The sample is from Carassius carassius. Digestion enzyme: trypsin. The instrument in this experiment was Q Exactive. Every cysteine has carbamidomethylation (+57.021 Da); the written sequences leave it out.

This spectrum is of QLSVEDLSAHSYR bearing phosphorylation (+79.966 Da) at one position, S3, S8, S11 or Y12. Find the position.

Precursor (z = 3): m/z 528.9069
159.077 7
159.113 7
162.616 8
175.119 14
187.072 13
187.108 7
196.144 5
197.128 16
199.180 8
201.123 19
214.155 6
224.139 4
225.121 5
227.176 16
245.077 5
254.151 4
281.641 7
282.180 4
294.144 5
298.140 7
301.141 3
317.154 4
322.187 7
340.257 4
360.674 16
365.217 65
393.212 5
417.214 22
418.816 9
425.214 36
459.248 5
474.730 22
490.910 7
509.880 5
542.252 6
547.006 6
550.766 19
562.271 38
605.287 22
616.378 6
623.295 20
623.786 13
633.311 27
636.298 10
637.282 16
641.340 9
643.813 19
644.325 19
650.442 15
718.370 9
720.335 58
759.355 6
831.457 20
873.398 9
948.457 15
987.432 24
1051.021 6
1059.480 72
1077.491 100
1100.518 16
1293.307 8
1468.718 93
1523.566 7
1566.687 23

The modification must be on S3, not on S8, to fit y8(2+) at 474.730, y6 at 720.335 and y9 at 1077.491. The site that agrees with y4 at 562.271, y6 at 720.335 and y9 at 1077.491 is S3 and not S11. The ion evidence from y4 at 562.271, y6 at 720.335 and y9 at 1077.491 matches a modified S3 and not a modification on Y12. It is on S3, making the peptide QLS(+79.97)VEDLSAHSYR.

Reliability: firm, 99%
Assignments:
- 159.08: internal SA
- 175.12: y1
- 201.12: internal LS
- 214.16: a2
- 224.14: b2-H2O
- 225.12: b2-NH3
- 245.08: internal ED
- 281.64: y4(2+)
- 317.15: y5(2+)
- 360.67: y6(2+)
- 417.21: y7(2+)
- 425.21: y3
- 474.73: y8(2+)
- 562.27: y4
- 623.30: y11-H3PO4(2+)
- 633.31: y5
- 720.34: y6
- 948.46: y8
- 1059.48: y9-H2O
- 1077.49: y9